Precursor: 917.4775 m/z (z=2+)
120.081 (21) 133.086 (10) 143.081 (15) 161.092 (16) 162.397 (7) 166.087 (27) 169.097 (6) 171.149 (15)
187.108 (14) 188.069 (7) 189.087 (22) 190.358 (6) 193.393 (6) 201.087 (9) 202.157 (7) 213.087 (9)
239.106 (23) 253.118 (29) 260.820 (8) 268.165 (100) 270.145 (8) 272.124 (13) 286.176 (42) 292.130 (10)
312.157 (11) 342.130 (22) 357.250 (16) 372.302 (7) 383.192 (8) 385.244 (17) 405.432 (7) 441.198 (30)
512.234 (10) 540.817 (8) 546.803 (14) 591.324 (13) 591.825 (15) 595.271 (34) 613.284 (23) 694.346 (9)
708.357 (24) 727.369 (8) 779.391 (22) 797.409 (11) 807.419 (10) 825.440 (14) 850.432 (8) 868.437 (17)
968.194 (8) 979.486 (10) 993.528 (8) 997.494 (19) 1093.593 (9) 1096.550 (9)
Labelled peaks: 166.087 y1 +F, 253.118 y2 +S, 187.108 b2 +VS, 286.176 b3 +V, 385.244 b4 +V, 825.440 b8, 169.097 b2-H2O, 268.165 b3-H2O, 708.357 b7-H2O, 807.419 b8-H2O, 357.250 a4, 272.124 internal-AAE, 312.157 internal-VPD, 342.130 internal-PDE, 441.198 internal-VPDE, 512.234 internal-PDEVA, 613.284 internal-PDEVAT, 120.081 Imm-F
Best candidate: VSVVPDEVATIAAEVTSF
Match probability: 0.90
Modifications: none
Monoisotopic mass: 1832.9408 Da
Share of listed intensity explained: 50%
Cleavages seen: 6 of 17
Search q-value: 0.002
Protein: FAD synthase (FLAD1, Q8NFF5)
Protein positions: 149-166

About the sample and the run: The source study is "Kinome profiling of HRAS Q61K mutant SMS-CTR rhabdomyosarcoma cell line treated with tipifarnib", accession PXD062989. The sample is from Homo sapiens. The proteins had been digested by trypsin. Data were collected with HCD fragmentation on Q Exactive HF.